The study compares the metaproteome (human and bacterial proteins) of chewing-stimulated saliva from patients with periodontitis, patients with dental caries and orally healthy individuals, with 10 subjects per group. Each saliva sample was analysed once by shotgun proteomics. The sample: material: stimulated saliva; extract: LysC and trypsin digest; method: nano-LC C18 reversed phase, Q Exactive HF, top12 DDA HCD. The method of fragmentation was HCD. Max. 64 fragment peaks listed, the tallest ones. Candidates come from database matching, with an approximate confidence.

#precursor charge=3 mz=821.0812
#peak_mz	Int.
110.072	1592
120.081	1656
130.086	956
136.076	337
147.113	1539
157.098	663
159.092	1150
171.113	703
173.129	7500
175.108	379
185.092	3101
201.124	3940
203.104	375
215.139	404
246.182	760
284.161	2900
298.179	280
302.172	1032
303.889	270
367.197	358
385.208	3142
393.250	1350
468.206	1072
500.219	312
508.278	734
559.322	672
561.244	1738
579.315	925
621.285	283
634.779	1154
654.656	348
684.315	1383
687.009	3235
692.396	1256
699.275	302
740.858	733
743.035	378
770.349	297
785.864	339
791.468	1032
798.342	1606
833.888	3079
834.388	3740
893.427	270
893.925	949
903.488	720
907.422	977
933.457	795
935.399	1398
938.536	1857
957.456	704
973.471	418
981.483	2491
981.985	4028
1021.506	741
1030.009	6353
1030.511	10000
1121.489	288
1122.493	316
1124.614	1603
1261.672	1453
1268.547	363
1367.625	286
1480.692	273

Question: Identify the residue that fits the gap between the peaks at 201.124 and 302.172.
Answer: The difference is 101.048, which corresponds to threonine (T), residue mass 101.048.

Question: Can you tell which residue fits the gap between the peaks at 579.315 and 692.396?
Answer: Delta = 113.081; match: leucine or isoleucine (L/I) (residue mass 113.084).

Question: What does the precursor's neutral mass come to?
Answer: 2460.222 Da [(m/z − 1.00728) × 3].

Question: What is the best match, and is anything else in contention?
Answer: {"SLTTPPC(+57.02)TENVHWFVLADFVK": "very strong, 99%"}

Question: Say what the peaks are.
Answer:
m/z 110.072: Imm-H
m/z 120.081: Imm-F
m/z 130.086: y1-NH3
m/z 147.113: y1
m/z 159.092: Imm-W
m/z 173.129: a2
m/z 175.108: TT-CO internal
m/z 185.092: TT-H2O internal
m/z 201.124: b2
m/z 203.104: TT internal
m/z 215.139: LT internal
m/z 246.182: y2
m/z 284.161: b3-H2O
m/z 302.172: b3
m/z 385.208: b4-H2O
m/z 393.250: y3
m/z 508.278: y4
m/z 579.315: y5
m/z 692.396: y6
m/z 699.275: PPC(+57.02)TEN internal
m/z 791.468: y7
m/z 933.457: b16-NH3++
m/z 938.536: y8
m/z 981.483: y16++
m/z 981.985: y16++ isotope
m/z 1021.506: y17-NH3++
m/z 1030.009: y17++
m/z 1030.511: y17++ isotope
m/z 1124.614: y9
m/z 1261.672: y10

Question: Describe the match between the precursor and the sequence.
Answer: The expected m/z is 821.0789, making the error +2.8 ppm.

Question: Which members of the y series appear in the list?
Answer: y1, y2, y3, y4, y5, y6, y7, y8, y9, y10, y16 and y17.